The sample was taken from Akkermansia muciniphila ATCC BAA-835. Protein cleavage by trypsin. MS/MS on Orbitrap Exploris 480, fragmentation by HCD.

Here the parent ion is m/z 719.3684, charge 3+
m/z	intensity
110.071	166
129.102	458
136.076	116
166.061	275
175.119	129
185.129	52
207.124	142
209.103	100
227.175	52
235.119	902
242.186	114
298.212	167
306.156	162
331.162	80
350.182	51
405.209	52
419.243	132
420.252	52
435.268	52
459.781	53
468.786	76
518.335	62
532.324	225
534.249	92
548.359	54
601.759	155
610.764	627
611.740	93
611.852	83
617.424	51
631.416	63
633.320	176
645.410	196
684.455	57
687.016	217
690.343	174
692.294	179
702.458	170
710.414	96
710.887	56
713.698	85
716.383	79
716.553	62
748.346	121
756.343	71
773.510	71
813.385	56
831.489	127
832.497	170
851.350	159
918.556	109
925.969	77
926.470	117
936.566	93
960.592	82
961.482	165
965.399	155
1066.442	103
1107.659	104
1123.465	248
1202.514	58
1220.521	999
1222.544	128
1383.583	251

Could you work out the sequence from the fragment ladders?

Since the precursor at m/z 719.3684 has charge 3+, its neutral mass is 2155.083 Da.

y series, reading in from the C-terminus, initial value water plus a proton (19.018):
y1 175.119: +156.101 = R
y3 405.209: +230.090 = a gap that could be E + T, or M + V
y4 534.249: +129.040 = E
y5 633.320: +99.071 = V
y6 748.346: +115.026 = D
y7 851.350: +103.004 = C
y8 965.399: +114.049 = N
y9 1066.442: +101.043 = T
y10 1123.465: +57.023 = G
y11 1220.521: +97.056 = P
y12 1383.583: +163.062 = Y
Difference between MH+ and the last y ion: 772.51 = an unresolved gap

b series from the N-terminal end, starting value H+ (1.007):
b2 235.119: +234.112 = a gap that could be A + Y, or F + S, or H + P
b3 306.156: +71.037 = A
b4 419.243: +113.087 = L/I
b5 532.324: +113.081 = L/I
b6 645.410: +113.086 = L/I
b7 773.510: +128.100 = K
b8 936.566: +163.056 = Y

Together the steps give [234.112]ALLLKYPGTNCDVE[230.090]R, with each open stretch written as its mass. Read L as L or I.

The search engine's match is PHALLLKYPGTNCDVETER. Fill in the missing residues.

Gap 234.112 -> PH (234.112)
Gap 230.090 -> TE (230.090)
Its calculated mass is 2155.073 Da, and the precursor gives 2155.083.

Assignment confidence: confident, 99%
Interpreted peaks:
imm. H: 110.071
imm. Y: 136.076
y1: 175.119
internal-AL: 185.129
a2: 207.124
internal-HA: 209.103
internal-LL: 227.175
b2: 235.119
internal-LK: 242.186
internal-ALL: 298.212
b3: 306.156
y3: 405.209
b4: 419.243
internal-HALL: 435.268
b8-H2O^2: 459.781
b8^2: 468.786
internal-LLKY: 518.335
b5: 532.324
y4: 534.249
y11-H2O^2: 601.759
y11^2: 610.764
y5: 633.320
b6: 645.410
y18^3: 687.016
y12^2: 692.294
y6: 748.346
y13^2: 756.343
b7: 773.510
y7: 851.350
b8-H2O: 918.556
y16^2: 925.969
y16^2 isotope: 926.470
b8: 936.566
y17^2: 961.482
y8: 965.399
y9: 1066.442
y10: 1123.465
y11-H2O: 1202.514
y11: 1220.521
y12: 1383.583